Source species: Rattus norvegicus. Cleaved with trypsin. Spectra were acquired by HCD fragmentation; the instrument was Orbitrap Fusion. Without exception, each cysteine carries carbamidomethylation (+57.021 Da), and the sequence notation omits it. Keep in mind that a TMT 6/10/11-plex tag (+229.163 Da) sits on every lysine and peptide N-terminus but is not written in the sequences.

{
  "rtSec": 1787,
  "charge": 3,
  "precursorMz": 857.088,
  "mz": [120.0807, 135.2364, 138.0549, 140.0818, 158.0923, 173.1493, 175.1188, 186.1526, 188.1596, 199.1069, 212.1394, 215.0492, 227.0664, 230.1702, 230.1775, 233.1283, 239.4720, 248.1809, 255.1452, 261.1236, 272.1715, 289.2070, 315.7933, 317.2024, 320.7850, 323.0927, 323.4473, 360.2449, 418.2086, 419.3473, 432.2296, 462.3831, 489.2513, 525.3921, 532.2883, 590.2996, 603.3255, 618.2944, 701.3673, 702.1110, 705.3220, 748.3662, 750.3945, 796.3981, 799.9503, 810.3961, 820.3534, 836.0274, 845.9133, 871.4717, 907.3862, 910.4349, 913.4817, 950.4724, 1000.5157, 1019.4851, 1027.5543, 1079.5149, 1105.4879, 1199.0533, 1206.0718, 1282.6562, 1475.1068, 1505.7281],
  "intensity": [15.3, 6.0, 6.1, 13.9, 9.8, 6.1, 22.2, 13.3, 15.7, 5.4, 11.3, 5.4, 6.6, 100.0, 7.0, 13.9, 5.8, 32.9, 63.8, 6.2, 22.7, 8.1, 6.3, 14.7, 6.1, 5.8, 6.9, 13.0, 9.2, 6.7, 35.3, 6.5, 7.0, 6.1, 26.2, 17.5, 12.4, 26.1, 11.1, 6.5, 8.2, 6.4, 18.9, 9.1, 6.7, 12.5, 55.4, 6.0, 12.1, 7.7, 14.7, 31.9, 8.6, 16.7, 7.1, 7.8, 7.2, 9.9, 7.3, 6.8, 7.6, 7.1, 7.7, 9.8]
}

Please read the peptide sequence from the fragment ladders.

The 3+ precursor at m/z 857.088 corresponds to a neutral mass of 2568.242 Da.

y ladder from the C-terminus, baseline water + proton = 19.018:
y1 175.1188: +156.1010 = R
y2 272.1715: +97.0527 = P
y4 532.2883: +260.1168 = a gap consistent with L/I + M(+15.99), or P + Y
y5 603.3255: +71.0372 = A
y6 750.3945: +147.0690 = F
y8 950.4724: +200.0779 = a gap consistent with A + E
y9 1079.5149: +129.0425 = E
Remaining mass between the last y ion and MH+: 1489.73 = a gap, left open

We read the b series from the N-terminus, starting from a proton (1.007):
b1 317.2024: +316.1951 = S with the terminal +229.16
b2 432.2296: +115.0272 = D
b3 489.2513: +57.0217 = G
b4 618.2944: +129.0431 = E
b5 705.3220: +87.0276 = S
b6 820.3534: +115.0314 = D
b7 907.3862: +87.0328 = S

Between the cleavages of b 907.3862 and y 1079.5149, by the precursor mass: 583.36 = a gap, left open

Sequence with mass gaps: SDGESDS[583.36 Da]E[200.0779 Da]FA[260.1168 Da]PR.

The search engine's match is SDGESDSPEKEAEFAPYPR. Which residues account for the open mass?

The gap of 583.36 is PEK(tmt), calculated 583.353.
The gap of 200.0779 is AE, calculated 200.080.
The gap of 260.1168 is PY, calculated 260.116.
Calculated mass 2568.239 Da; observed 2568.242 Da.

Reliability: 99%
Peak identities: 120.0807 [immonium F] | 158.0923 [y1-NH3] | 175.1188 [y1] | 230.1702 [intact tag] | 233.1283 [int PY-CO] | 255.1452 [y2-NH3] | 261.1236 [int PY] | 272.1715 [y2] | 289.2070 [a1] | 317.2024 [b1] | 418.2086 [y3-NH3] | 432.2296 [b2] | 489.2513 [b3] | 532.2883 [y4] | 590.2996 [a4] | 603.3255 [y5] | 618.2944 [b4] | 705.3220 [b5] | 750.3945 [y6] | 810.3961 [b11++] | 820.3534 [b6] | 845.9133 [b12++] | 907.3862 [b7] | 910.4349 [b13++] | 913.4817 [int PEKEAE] | 950.4724 [y8] | 1019.4851 [b15++] | 1079.5149 [y9]